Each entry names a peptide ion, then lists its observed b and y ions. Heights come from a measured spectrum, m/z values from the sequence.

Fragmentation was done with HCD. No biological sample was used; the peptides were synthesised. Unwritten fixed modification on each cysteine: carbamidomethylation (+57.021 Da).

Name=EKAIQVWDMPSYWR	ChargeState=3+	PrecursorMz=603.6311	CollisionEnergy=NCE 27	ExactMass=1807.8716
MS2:
[175.119,3.0%] "y1"
[258.145,2.0%] "b2"
[329.182,2.0%] "b3"
[354.677,48.0%] "y5^2"
[361.198,3.0%] "y2"
[420.197,6.0%] "y6^2"
[428.240,2.0%] "b7^2"
[442.266,4.0%] "b4"
[485.753,5.0%] "b8^2"
[524.262,6.0%] "y3"
[570.325,6.0%] "b5"
[570.750,1.0%] "y8^2"
[611.294,19.0%] "y4"
[669.393,16.0%] "b6"
[708.346,100.0%] "y5"
[839.387,17.0%] "y6"
[855.472,2.0%] "b7"
[954.414,25.0%] "y7"
[970.499,26.0%] "b8"
[1101.540,5.0%] "b9"
[1140.493,6.0%] "y8"

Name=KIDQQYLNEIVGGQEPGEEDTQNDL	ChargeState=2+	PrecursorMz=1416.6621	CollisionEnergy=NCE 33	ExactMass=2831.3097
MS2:
[247.129,4.0%] "y2"
[357.213,4.0%] "b3"
[361.172,8.0%] "y3"
[485.272,3.0%] "b4"
[489.230,9.0%] "y4"
[590.278,8.0%] "y5"
[613.330,10.0%] "b5"
[705.305,3.0%] "y6"
[776.394,18.0%] "b6"
[834.348,5.0%] "y7"
[889.478,22.0%] "b7"
[963.390,2.0%] "y8"
[1003.521,11.0%] "b8"
[1020.412,2.0%] "y9"
[1117.464,100.0%] "y10"
[1132.563,20.0%] "b9"
[1245.647,22.0%] "b10"
[1344.716,24.0%] "b11"
[1401.737,3.0%] "b12"
[1488.609,3.0%] "y14"
[1586.817,3.0%] "b14"

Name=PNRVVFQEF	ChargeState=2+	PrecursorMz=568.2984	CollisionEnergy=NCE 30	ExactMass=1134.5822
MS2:
[166.086,80.0%] "y1"
[212.103,5.0%] "b2"
[283.674,13.0%] "b5^2"
[295.129,14.0%] "y2"
[357.208,16.0%] "b6^2"
[368.204,19.0%] "b3"
[421.238,61.0%] "b7^2"
[423.187,7.0%] "y3"
[467.272,22.0%] "b4"
[485.759,43.0%] "b8^2"
[566.341,100.0%] "b5"
[570.256,5.0%] "y4"
[713.409,70.0%] "b6"
[841.468,79.0%] "b7"
[924.494,3.0%] "y7"
[970.510,34.0%] "b8"
[1038.537,7.0%] "y8"

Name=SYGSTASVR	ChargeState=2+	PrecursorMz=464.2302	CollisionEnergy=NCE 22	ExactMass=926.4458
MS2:
[175.119,1.0%] "y1"
[251.103,47.0%] "b2"
[308.124,9.0%] "b3"
[361.219,5.0%] "y3"
[395.156,4.0%] "b4"
[420.714,8.0%] "y8^2"
[432.257,9.0%] "y4"
[533.304,12.0%] "y5"
[620.336,10.0%] "y6"
[677.358,100.0%] "y7"

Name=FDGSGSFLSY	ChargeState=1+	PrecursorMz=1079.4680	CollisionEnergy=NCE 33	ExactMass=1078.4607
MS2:
[182.081,17.7%] "y1"
[263.103,54.9%] "b2"
[269.113,68.6%] "y2"
[320.124,54.9%] "b3"
[382.197,13.7%] "y3"
[407.156,49.0%] "b4"
[464.178,27.4%] "b5"
[529.266,9.8%] "y4"
[551.210,100.0%] "b6"
[698.278,62.7%] "b7"
[811.362,29.4%] "b8"